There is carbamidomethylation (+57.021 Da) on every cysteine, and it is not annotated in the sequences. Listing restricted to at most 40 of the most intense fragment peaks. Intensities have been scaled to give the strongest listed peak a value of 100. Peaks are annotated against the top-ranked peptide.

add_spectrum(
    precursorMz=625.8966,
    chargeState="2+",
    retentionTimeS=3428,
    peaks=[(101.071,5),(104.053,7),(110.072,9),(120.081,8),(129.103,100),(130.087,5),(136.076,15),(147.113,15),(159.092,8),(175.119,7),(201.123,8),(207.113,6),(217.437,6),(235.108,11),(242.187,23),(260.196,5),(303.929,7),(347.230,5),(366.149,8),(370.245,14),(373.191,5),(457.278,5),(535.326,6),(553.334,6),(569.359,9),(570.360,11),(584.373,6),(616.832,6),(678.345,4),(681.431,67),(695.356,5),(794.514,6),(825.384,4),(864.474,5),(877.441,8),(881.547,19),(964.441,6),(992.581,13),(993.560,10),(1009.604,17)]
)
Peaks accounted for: 147.113 [y1 +K]; 584.373 [y6]; 681.431 [y7 +P]; 794.514 [y8 +L]; 881.547 [y9 +S]; 1009.604 [y10 +Q]; 569.359 [y11++ +K]; 242.187 [b2 +LK]; 370.245 [b3 +Q]; 457.278 [b4 +S]; 570.360 [b5 +L]; 129.103 [y1-H2O]; 130.087 [y1-NH3]; 992.581 [y10-NH3]; 553.334 [b5-NH3]; 201.123 [int. SL]; 535.326 [int. PPGLAV]; 101.071 [imm(Q)]
Top candidate: LKQSLPPGLAVK
Match confidence: 99%
Competing matches: none in contention
Precursor error: +2.3 ppm | Matched intensity: 68% | Backbone bonds with an ion: 7 of 11 | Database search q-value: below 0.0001 | From protein: Large ribosomal subunit protein eL38 (Rpl38, Q9JJI8) | Residues: 56-67 | Organism: Mus musculus | Precursor neutral mass: 1249.779 Da | Order taken from the database: P7-V11

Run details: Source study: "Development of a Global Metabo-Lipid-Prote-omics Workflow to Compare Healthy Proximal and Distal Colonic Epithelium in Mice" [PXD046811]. Sample organism: Mus musculus. Experimental condition: genotype: wild type; health: healthy. For digestion, trypsin was used. MS instrument: Q Exactive HF-X | fragmentation: HCD.